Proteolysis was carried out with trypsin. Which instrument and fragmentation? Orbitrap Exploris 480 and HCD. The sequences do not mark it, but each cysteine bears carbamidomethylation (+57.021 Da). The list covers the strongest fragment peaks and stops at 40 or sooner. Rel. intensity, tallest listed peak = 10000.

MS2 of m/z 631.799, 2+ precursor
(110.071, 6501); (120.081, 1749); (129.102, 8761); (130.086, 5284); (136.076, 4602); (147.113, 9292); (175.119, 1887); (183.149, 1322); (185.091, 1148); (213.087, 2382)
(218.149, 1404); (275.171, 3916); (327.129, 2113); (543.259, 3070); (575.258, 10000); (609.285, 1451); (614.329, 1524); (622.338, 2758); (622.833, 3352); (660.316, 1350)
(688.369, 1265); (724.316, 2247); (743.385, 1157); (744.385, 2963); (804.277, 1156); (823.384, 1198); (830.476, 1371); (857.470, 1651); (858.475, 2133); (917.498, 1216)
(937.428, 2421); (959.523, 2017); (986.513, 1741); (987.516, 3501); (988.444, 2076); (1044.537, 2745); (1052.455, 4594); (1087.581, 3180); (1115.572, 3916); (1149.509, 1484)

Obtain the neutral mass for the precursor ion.
Neutral mass = 2 × (m/z − 1.00728) = 1261.583 Da.

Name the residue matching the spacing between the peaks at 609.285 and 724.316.
Gap 115.031: aspartate (D), residue mass 115.027.

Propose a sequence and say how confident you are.
LPDNVDM[+15.9949]ESVK, probability 0.99

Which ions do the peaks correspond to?
* 147.113 = y1
* 609.285 = y5
* 724.316 = y6
* 823.384 = y7
* 937.428 = y8
* 1052.455 = y9
* 1149.509 = y10
* 575.258 = y10(2+)
* 129.102 = y1-H2O
* 130.086 = y1-NH3
* 660.316 = y6-CH4SO
* 543.259 = y10-CH4SO(2+)
* 183.149 = a2
* 327.129 = PDN internal

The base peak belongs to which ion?
m/z 575.258 is labelled y10(2+), which refers to the last 10 residues (PDNVDMESVK), charge 2+.

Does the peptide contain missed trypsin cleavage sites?
It has none.